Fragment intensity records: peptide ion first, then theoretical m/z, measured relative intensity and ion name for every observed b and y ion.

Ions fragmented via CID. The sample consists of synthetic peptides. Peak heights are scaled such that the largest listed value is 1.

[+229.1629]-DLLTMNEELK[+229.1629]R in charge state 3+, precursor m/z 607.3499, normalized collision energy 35
1) [175.119,0.06] (y1)
2) [266.692,0.02] (y2 2+)
3) [323.234,0.36] (y3 2+)
4) [345.197,0.24] (b1)
5) [387.755,0.80] (y4 2+)
6) [452.277,0.10] (y5 2+)
7) [458.281,0.18] (b2)
8) [509.298,0.12] (y6 2+)
9) [532.377,0.04] (y2)
10) [571.365,0.36] (b3)
11) [574.818,0.26] (y7 2+)
12) [625.342,0.18] (y8 2+)
13) [645.461,0.06] (y3)
14) [672.413,0.38] (b4)
15) [681.884,0.30] (y9 2+)
16) [738.426,0.90] (y10 2+)
17) [774.503,0.04] (y4)
18) [803.453,0.16] (b5)
19) [823.465,1.00] (b10 2+)
20) [917.496,0.14] (b6)
21) [1017.589,0.04] (y6)
22) [1046.539,0.20] (b7)
23) [1148.630,0.02] (y7)
24) [1175.582,0.14] (b8)

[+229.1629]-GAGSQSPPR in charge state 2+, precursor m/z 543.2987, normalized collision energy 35
1) [175.119,0.08] (y1)
2) [272.172,0.05] (y2)
3) [287.192,0.08] (b1)
4) [292.661,0.01] (y5 2+)
5) [336.177,0.01] (y6 2+)
6) [358.229,0.11] (b2)
7) [369.224,0.27] (y3)
8) [400.206,0.02] (y8 2+)
9) [415.250,0.09] (b3)
10) [456.257,0.18] (y4)
11) [502.282,0.22] (b4)
12) [584.315,0.06] (y5)
13) [630.341,0.35] (b5)
14) [671.347,0.08] (y6)
15) [717.373,1.00] (b6)
16) [728.369,0.19] (y7)
17) [799.406,0.14] (y8)
18) [814.426,0.04] (b7)
19) [911.478,0.08] (b8)

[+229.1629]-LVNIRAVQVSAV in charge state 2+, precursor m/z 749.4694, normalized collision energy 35
1) [343.254,0.13] (b1)
2) [442.323,0.07] (b2)
3) [448.798,0.02] (b6 2+)
4) [498.332,0.04] (b7 2+)
5) [528.812,0.01] (y10 2+)
6) [556.366,0.13] (b3)
7) [562.361,0.54] (b8 2+)
8) [611.895,0.43] (b9 2+)
9) [655.411,1.00] (b10 2+)
10) [669.450,0.08] (b4)
11) [690.930,0.98] (b11 2+)
12) [825.551,0.04] (b5)
13) [829.489,0.07] (y8)
14) [896.588,0.02] (b6)
15) [942.573,0.07] (y9)
16) [995.656,0.08] (b7)
17) [1056.616,0.17] (y10)
18) [1123.715,0.10] (b8)
19) [1155.684,0.27] (y11)
20) [1222.783,0.05] (b9)
21) [1309.815,0.03] (b10)

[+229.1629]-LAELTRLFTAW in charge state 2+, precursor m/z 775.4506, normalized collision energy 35
1) [276.134,0.03] (y2)
2) [343.254,0.09] (b1)
3) [377.182,0.03] (y3)
4) [414.291,0.08] (b2)
5) [457.287,0.07] (b6 2+)
6) [504.287,0.16] (y8 2+)
7) [513.829,0.03] (b7 2+)
8) [524.250,0.05] (y4)
9) [543.334,0.08] (b3)
10) [587.363,0.08] (b8 2+)
11) [604.327,0.04] (y10 2+)
12) [637.334,0.42] (y5)
13) [656.418,0.11] (b4)
14) [673.406,1.00] (b10 2+)
15) [757.466,0.71] (b5)
16) [793.436,0.05] (y6)
17) [894.483,0.06] (y7)
18) [913.567,0.04] (b6)
19) [1007.567,0.11] (y8)
20) [1026.651,0.02] (b7)
21) [1136.610,0.05] (y9)
22) [1173.719,0.04] (b8)
23) [1207.647,0.09] (y10)
24) [1274.767,0.01] (b9)
25) [1345.804,0.03] (b10)

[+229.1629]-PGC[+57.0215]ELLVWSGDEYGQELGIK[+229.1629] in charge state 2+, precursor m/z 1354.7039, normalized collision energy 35
1) [376.276,0.04] (y1)
2) [384.244,0.01] (b2)
3) [489.360,0.01] (y2)
4) [544.275,0.06] (b3)
5) [546.381,0.14] (y3)
6) [659.465,0.15] (y4)
7) [673.318,0.32] (b4)
8) [762.891,0.01] (y12 2+)
9) [786.402,0.40] (b5)
10) [788.508,0.13] (y5)
11) [855.930,0.01] (y13 2+)
12) [899.486,0.73] (b6)
13) [905.465,0.02] (y14 2+)
14) [916.567,0.07] (y6)
15) [973.588,0.27] (y7)
16) [998.554,1.00] (b7)
17) [1018.549,0.05] (y16 2+)
18) [1083.070,0.02] (y17 2+)
19) [1136.651,0.22] (y8)
20) [1184.634,0.26] (b8)
21) [1191.596,0.02] (y19 2+)
22) [1265.694,0.54] (y9)
23) [1271.666,0.27] (b9)
24) [1328.687,0.09] (b10)
25) [1437.742,0.16] (y11)
26) [1443.714,0.31] (b11)
27) [1524.774,0.30] (y12)
28) [1572.757,0.15] (b12)
29) [1710.854,0.59] (y13)
30) [1735.820,0.07] (b13)
31) [1792.841,0.05] (b14)
32) [1809.922,0.19] (y14)
33) [1920.900,0.07] (b15)
34) [1923.006,0.09] (y15)

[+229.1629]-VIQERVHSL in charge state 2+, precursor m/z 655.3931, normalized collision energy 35
1) [329.239,0.37] (b1)
2) [356.193,0.09] (y3)
3) [428.266,0.27] (b5 2+)
4) [442.323,0.20] (b2)
5) [455.261,0.05] (y4)
6) [477.800,0.11] (b6 2+)
7) [491.277,0.01] (y8 2+)
8) [546.330,1.00] (b7 2+)
9) [570.381,0.15] (b3)
10) [589.846,0.77] (b8 2+)
11) [611.362,0.40] (y5)
12) [699.424,0.29] (b4)
13) [740.405,0.10] (y6)
14) [855.525,0.11] (b5)
15) [868.464,0.29] (y7)
16) [954.593,0.09] (b6)
17) [981.548,0.61] (y8)
18) [1091.652,0.02] (b7)

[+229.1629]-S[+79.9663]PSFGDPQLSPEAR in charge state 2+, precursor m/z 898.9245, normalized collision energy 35
1) [375.199,0.02] (y3)
2) [397.169,0.64] (b1)
3) [400.717,0.03] (y7 2+)
4) [472.251,0.26] (y4)
5) [559.283,0.27] (y5)
6) [581.253,0.03] (b3)
7) [608.801,0.02] (y11 2+)
8) [652.318,0.06] (y12 2+)
9) [672.367,0.18] (y6)
10) [700.844,0.05] (y13 2+)
11) [728.322,0.10] (b4)
12) [785.343,0.19] (b5)
13) [800.426,0.15] (y7)
14) [900.370,0.05] (b6)
15) [1012.506,0.05] (y9)
16) [1069.527,0.21] (y10)
17) [1125.482,0.05] (b8)
18) [1216.596,0.14] (y11)
19) [1238.566,0.12] (b9)
20) [1303.628,0.03] (y12)
21) [1325.598,0.02] (b10)
22) [1400.680,1.00] (y13)
23) [1422.650,0.03] (b11)
24) [1551.693,0.06] (b12)
25) [1622.730,0.05] (b13)

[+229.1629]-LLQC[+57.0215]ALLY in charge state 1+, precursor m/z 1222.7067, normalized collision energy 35
1) [456.338,0.04] (b2)
2) [584.397,0.08] (b3)
3) [744.428,0.11] (b4)
4) [815.465,0.28] (b5)
5) [928.549,0.72] (b6)
6) [1041.633,1.00] (b7)

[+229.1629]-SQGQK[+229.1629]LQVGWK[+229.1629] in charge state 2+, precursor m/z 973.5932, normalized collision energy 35
1) [317.202,0.06] (b1)
2) [376.276,0.75] (y1)
3) [445.261,0.09] (b2)
4) [480.297,0.05] (y6 2+)
5) [494.303,0.04] (b5 2+)
6) [502.282,0.04] (b3)
7) [550.845,0.07] (b6 2+)
8) [562.355,0.24] (y2)
9) [614.874,0.34] (b7 2+)
10) [619.377,0.98] (y3)
11) [630.341,0.13] (b4)
12) [658.926,0.09] (y7 2+)
13) [664.409,0.18] (b8 2+)
14) [692.919,0.26] (b9 2+)
15) [718.445,0.68] (y4)
16) [722.956,0.13] (y8 2+)
17) [751.466,0.44] (y9 2+)
18) [785.959,0.28] (b10 2+)
19) [815.496,0.41] (y10 2+)
20) [846.503,0.42] (y5)
21) [959.588,0.36] (y6)
22) [987.599,0.45] (b5)
23) [1100.683,0.45] (b6)
24) [1228.741,1.00] (b7)
25) [1316.845,0.14] (y7)
26) [1327.810,0.86] (b8)
27) [1384.831,0.28] (b9)
28) [1444.904,0.05] (y8)
29) [1501.926,0.20] (y9)
30) [1570.911,0.33] (b10)
31) [1629.984,0.09] (y10)

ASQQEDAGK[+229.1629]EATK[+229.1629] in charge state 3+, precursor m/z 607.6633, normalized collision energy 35
1) [239.165,0.04] (y2 2+)
2) [287.135,0.03] (b3)
3) [376.276,0.35] (y1)
4) [415.194,0.13] (b4)
5) [477.323,0.93] (y2)
6) [517.834,0.29] (y5 2+)
7) [544.236,0.34] (b5)
8) [546.345,1.00] (y6 2+)
9) [548.361,0.77] (y3)
10) [572.793,0.90] (b9 2+)
11) [581.863,0.43] (y7 2+)
12) [637.315,0.72] (b10 2+)
13) [639.377,0.83] (y8 2+)
14) [659.263,0.27] (b6)
15) [672.833,0.83] (b11 2+)
16) [677.403,0.75] (y4)
17) [703.898,0.65] (y9 2+)
18) [723.357,0.23] (b12 2+)
19) [730.300,0.20] (b7)
20) [767.927,0.63] (y10 2+)
21) [787.322,0.10] (b8)
22) [831.957,0.05] (y11 2+)

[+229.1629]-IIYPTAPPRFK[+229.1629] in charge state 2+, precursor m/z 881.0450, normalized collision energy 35
1) [343.254,0.33] (b1)
2) [376.276,0.03] (y1)
3) [456.338,0.46] (b2)
4) [472.798,0.01] (y6 2+)
5) [523.344,0.03] (y2)
6) [571.848,0.07] (y8 2+)
7) [619.402,0.57] (b3)
8) [653.379,0.06] (y9 2+)
9) [679.445,0.03] (y3)
10) [693.411,0.02] (b10 2+)
11) [709.922,0.05] (y10 2+)
12) [716.454,0.02] (b4)
13) [776.498,0.02] (y4)
14) [817.502,0.09] (b5)
15) [873.551,0.26] (y5)
16) [888.539,0.07] (b6)
17) [944.588,0.07] (y6)
18) [1045.636,0.05] (y7)
19) [1142.688,1.00] (y8)
20) [1238.746,0.01] (b9)
21) [1305.752,0.44] (y9)
22) [1385.814,0.02] (b10)
23) [1418.836,0.33] (y10)

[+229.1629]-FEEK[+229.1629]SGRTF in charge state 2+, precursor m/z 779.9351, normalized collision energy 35
1) [377.239,0.16] (b1)
2) [423.235,0.02] (y3)
3) [462.777,0.19] (y6 2+)
4) [480.257,0.06] (y4)
5) [496.794,0.06] (b4 2+)
6) [506.281,0.33] (b2)
7) [527.298,0.16] (y7 2+)
8) [540.310,0.06] (b5 2+)
9) [567.289,0.14] (y5)
10) [568.821,0.10] (b6 2+)
11) [591.819,0.10] (y8 2+)
12) [635.324,0.39] (b3)
13) [646.872,1.00] (b7 2+)
14) [697.396,0.50] (b8 2+)
15) [924.546,0.44] (y6)
16) [992.582,0.12] (b4)
17) [1053.589,0.30] (y7)
18) [1079.614,0.05] (b5)
19) [1136.635,0.05] (b6)
20) [1182.632,0.17] (y8)

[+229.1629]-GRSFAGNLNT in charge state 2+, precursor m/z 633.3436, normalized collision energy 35
1) [374.719,0.01] (b5 2+)
2) [403.230,0.02] (b6 2+)
3) [443.293,0.02] (b2)
4) [460.251,0.10] (b7 2+)
5) [461.235,0.08] (y4)
6) [490.251,0.01] (y9 2+)
7) [516.793,0.21] (b8 2+)
8) [518.257,0.05] (y5)
9) [530.325,0.02] (b3)
10) [573.815,1.00] (b9 2+)
11) [589.294,0.04] (y6)
12) [677.393,0.03] (b4)
13) [736.362,0.02] (y7)
14) [748.430,0.03] (b5)
15) [805.452,0.04] (b6)
16) [919.495,0.05] (b7)
17) [1032.579,0.05] (b8)